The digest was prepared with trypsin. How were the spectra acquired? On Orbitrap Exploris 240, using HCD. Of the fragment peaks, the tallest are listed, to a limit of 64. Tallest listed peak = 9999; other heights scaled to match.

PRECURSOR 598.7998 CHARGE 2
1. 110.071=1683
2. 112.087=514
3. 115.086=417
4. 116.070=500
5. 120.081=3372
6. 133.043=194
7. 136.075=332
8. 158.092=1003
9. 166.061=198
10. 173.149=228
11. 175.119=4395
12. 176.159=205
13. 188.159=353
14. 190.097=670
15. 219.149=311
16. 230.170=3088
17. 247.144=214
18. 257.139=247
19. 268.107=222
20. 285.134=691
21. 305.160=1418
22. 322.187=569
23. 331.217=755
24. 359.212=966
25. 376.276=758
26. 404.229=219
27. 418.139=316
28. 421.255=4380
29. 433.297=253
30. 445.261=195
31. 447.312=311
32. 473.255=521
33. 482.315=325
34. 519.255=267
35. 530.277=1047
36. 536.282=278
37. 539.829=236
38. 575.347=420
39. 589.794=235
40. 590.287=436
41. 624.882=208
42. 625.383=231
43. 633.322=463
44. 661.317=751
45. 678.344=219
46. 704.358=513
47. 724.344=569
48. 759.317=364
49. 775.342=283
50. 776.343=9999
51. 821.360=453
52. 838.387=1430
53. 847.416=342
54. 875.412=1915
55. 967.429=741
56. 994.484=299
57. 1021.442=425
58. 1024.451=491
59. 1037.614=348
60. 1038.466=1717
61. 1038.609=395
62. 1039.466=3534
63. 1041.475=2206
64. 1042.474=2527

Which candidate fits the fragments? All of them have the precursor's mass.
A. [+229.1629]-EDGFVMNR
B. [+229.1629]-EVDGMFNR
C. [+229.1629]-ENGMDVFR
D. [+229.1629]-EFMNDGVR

[+229.1629]-ENGMDVFR, choice C.

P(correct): 0.99
Identified fragments: 175.119 [y1] | 322.187 [y2] | 421.255 [y3] | 536.282 [y4] | 724.344 [y6] | 838.387 [y7] | 359.212 [b1] | 473.255 [b2] | 530.277 [b3] | 661.317 [b4] | 776.343 [b5] | 875.412 [b6] | 158.092 [y1-NH3] | 305.160 [y2-NH3] | 404.229 [y3-NH3] | 519.255 [y4-NH3] | 821.360 [y7-NH3] | 759.317 [b5-NH3] | 331.217 [a1] | 445.261 [a2] | 633.322 [a4] | 847.416 [a6] | 589.794 [prec-H2O(2+)] | 590.287 [prec-NH3(2+)] | 219.149 [int VF-CO] | 247.144 [int VF] | 418.139 [int NGMD] | 112.087 [immonium R-NH3] | 120.081 [immonium F] | 230.170 [cleaved tag]